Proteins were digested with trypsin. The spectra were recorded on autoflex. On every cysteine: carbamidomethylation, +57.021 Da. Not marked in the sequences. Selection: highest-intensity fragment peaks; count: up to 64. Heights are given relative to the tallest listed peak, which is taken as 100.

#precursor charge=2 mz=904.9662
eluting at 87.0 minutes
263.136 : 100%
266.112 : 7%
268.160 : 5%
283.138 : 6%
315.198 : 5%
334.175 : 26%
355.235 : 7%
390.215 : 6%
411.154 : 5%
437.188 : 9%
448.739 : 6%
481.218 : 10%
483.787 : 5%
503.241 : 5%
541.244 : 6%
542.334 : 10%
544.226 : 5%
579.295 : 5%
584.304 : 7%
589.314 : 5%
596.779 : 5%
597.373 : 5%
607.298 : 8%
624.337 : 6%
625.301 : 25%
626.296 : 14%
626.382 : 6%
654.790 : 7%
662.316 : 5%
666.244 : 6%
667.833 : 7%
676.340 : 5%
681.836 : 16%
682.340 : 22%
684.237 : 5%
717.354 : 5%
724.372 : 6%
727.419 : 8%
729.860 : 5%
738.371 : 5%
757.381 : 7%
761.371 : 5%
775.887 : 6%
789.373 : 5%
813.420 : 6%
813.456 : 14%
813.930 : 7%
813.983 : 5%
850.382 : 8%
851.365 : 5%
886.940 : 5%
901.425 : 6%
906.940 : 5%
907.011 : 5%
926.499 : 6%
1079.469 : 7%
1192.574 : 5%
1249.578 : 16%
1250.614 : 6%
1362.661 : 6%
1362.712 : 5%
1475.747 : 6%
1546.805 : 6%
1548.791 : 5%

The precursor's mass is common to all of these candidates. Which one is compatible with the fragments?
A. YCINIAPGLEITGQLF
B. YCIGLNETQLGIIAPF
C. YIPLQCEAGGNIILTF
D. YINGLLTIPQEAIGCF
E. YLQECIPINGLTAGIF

The answer is B, YCIGLNETQLGIIAPF. Looking at matched b and y ions, we get 1 for A, 11 for B, 0 for C, 0 for D and 0 for E.

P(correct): 0.99
Labelled peaks: y2 at 263.136 | y3 at 334.175 | int(GIIA) at 355.235 | b3 at 437.188 | a5 at 579.295 | b5 at 607.298 | b7 at 850.382 | b9 at 1079.469 | b10 at 1192.574 | b11 at 1249.578 | b12 at 1362.661 | b13 at 1475.747 | b14 at 1546.805